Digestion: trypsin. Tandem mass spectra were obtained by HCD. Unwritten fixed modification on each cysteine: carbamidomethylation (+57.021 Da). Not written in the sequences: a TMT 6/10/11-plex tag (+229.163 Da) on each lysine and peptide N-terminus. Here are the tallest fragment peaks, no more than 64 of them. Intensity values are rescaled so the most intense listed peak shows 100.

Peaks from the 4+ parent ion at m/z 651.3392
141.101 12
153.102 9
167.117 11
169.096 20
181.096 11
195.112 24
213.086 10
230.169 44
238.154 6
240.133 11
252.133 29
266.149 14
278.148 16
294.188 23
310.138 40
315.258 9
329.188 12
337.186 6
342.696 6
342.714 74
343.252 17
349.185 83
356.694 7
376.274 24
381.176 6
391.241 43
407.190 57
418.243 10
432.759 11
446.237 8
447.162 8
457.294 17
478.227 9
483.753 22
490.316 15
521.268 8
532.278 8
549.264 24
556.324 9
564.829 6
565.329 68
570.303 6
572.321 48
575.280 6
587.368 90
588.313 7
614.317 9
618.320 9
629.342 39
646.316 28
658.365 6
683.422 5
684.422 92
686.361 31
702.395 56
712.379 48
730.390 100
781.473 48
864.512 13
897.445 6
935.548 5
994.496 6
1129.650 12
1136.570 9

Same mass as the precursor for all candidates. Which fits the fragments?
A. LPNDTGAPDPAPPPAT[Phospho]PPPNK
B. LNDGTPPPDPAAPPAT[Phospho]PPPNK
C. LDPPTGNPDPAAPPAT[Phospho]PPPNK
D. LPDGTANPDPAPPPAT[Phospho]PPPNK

B; LNDGTPPPDPAAPPAT[Phospho]PPPNK. In terms of matched b and y ions, the counts are 10 for A, 15 for B, 11 for C and 10 for D.

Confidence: 99%
Assignments:
730.390  b5
684.422  y4
587.368  y3
342.714  y4^2
565.329  y9-98^2
407.190  int PPPD
702.395  a5
781.473  y5
572.321  b3
712.379  b5-18
230.169  intact tag
391.241  y5^2
310.138  int PPD
629.342  b4
195.112  int PP
376.274  y1
549.264  int PPDPAA
294.188  y3^2
169.096  int PA
343.252  b1
457.294  b2
490.316  y2
266.149  int APP
864.512  y6-98
141.101  int PA-28
1129.650  y9-98
240.133  int PAA
167.117  int PP-28
432.759  y6-98^2
213.086  int PD
315.258  a1
614.317  y9^2
1136.570  b9
478.227  int PPDPA
447.162  int PPAT[Phospho]
575.280  int PPPDPA
381.176  int PDPA
337.186  int PAAP
935.548  y7-98